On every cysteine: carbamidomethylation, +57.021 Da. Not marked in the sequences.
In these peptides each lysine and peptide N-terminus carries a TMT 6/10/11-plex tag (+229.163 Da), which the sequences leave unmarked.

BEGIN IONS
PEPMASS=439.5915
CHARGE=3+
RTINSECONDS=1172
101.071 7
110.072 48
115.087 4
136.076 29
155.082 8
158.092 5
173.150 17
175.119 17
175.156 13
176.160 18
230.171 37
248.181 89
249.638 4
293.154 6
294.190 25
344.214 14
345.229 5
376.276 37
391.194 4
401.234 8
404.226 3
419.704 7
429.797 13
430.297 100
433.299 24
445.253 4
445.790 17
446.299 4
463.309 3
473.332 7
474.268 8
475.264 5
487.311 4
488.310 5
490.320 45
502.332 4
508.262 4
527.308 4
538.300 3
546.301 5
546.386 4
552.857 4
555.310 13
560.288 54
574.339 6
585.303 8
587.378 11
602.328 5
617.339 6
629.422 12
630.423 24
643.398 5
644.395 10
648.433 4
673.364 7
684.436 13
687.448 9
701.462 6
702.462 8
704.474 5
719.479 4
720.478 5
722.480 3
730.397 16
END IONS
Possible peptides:
1. SQDIGPGGK, 99%
PTMs: only the fixed ones
Theoretical neutral mass: 1315.7502 Da
Intensity explained: 29%
Backbone bonds with an ion: 6 of 8
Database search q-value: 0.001
Source protein: Myeloid-derived growth factor (Mydgf, A0A8I5ZTQ0)
Precursor neutral mass: 1315.753 Da
Termini: one end was not made by the enzyme
Fragment annotation:
560.288 b3
490.320 y3
230.171 intact tag
376.276 y1
294.190 y4^2
433.299 y2
730.397 b5
587.378 y4
644.395 y5
101.071 immonium Q

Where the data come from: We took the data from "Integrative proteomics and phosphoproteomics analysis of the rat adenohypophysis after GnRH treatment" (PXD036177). The sample was prepared from Rattus norvegicus. Conditions of this sample: material: adenohypophysis; multiplexed conditions: negative control and GnRH (gonadorelin) treated. The protease used was trypsin. The instrument in this experiment was Q Exactive HF; ions were fragmented by HCD.